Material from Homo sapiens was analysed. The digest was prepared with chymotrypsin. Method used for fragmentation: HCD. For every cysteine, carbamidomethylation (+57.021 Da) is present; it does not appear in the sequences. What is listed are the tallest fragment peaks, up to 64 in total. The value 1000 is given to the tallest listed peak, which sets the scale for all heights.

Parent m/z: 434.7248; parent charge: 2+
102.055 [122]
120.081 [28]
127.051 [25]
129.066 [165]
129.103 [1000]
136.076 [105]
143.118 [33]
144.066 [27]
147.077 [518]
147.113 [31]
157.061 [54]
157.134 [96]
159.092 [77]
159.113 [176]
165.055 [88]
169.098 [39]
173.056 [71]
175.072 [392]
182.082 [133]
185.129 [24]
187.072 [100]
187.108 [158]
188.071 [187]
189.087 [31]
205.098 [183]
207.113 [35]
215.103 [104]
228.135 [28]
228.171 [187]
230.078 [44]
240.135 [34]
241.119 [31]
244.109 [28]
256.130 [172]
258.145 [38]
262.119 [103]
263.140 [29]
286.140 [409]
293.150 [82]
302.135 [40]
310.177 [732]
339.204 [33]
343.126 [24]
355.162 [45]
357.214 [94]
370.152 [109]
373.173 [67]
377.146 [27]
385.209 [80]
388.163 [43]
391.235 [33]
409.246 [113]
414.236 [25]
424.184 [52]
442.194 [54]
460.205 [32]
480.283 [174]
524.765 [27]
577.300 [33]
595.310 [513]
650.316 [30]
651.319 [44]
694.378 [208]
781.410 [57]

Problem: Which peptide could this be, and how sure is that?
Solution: SSVDAVKY [99%]

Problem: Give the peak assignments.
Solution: Imm-Y 136.076, a2 147.077, b2-H2O 157.061, int SV-CO 159.113, int SV-H2O 169.098, b2 175.072, y1 182.082, int DA 187.072, int SV 187.108, int VD 215.103, int VK 228.171, b3-H2O 256.130, int VDA 286.140, y2-NH3 293.150, int SVD 302.135, y2 310.177, int SVDA 373.173, int VDAV 385.209, y3-H2O 391.235, y3 409.246, int DAVK 414.236, b5-H2O 442.194, b5 460.205, y4 480.283, y5-H2O 577.300, y5 595.310, y6 694.378, y7 781.410

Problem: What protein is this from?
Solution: Collagen alpha-1(VI) chain (COL6A1, P12109), residues 115 to 122.